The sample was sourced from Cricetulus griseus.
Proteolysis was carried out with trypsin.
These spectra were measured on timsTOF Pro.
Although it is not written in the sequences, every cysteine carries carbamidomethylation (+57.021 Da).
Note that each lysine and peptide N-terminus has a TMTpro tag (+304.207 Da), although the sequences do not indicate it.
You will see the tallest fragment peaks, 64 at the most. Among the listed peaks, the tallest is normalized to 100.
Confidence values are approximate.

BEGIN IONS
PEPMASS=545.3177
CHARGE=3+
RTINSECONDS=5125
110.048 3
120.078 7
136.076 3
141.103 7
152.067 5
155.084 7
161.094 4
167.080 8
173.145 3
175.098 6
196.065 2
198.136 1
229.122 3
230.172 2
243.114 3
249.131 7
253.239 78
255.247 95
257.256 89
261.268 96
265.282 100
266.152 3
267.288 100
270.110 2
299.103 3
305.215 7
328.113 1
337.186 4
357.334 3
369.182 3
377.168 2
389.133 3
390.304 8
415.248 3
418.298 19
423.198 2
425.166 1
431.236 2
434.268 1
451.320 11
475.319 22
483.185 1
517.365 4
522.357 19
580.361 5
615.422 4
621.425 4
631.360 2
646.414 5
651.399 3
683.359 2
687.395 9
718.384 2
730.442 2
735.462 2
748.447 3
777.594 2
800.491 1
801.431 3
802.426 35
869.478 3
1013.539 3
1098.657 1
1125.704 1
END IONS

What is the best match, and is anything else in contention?
#1 LGPDDPNVAK (almost certain)

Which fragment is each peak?
intact tag (305.215); a1 (390.304); b1 (418.298); y1 (451.320); b2 (475.319); y2 (522.357); y3 (621.425); b4 (687.395); y4 (735.462); b5 (802.426)

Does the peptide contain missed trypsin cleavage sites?
There are none.

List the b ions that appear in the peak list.
b1, b2, b4 and b5.

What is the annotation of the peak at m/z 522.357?
You are looking at y2 at m/z 522.357, which corresponds to the last 2 residues (AK), charge 1+.